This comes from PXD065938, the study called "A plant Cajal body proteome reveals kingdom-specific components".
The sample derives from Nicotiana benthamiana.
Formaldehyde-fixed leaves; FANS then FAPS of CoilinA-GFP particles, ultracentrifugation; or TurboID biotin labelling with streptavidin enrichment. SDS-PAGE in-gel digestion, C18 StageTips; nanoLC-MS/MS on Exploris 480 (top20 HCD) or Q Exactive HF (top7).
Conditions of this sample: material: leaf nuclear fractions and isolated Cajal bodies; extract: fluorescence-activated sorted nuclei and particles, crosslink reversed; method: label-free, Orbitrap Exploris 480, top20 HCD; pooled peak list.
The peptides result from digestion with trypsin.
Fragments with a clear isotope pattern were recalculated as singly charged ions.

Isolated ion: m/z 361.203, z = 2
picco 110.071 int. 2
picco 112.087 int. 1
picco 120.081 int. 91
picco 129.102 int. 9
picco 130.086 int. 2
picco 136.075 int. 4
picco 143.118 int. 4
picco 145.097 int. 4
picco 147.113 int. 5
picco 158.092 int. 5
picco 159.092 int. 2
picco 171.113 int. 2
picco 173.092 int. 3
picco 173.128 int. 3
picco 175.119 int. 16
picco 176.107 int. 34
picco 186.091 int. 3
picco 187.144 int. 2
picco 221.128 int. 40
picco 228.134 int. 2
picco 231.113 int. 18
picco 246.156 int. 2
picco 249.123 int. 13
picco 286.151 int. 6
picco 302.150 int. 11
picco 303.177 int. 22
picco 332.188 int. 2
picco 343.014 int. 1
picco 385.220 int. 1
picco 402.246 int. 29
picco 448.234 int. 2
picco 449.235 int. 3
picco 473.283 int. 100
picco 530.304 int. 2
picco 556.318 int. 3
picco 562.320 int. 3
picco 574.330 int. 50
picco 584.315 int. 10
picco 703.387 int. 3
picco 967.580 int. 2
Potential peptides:
1) FTAVGAR (high)
Share of listed intensity explained: 82%; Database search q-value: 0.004; Order not shown by the fragments: none
Peaks accounted for:
immonium R-NH3: 112.09
immonium F: 120.08
internal-AV-CO: 143.12
internal-TA-CO: 145.10
y1-NH3: 158.09
internal-AV: 171.11
internal-TA: 173.09
y1: 175.12
a2: 221.13
internal-AVG: 228.13
b2-H2O: 231.11
y2: 246.16
b2: 249.12
y3-NH3: 286.15
b3-H2O: 302.15
y3: 303.18
y4-NH3: 385.22
y4: 402.25
y5: 473.28
y6-H2O: 556.32
y6: 574.33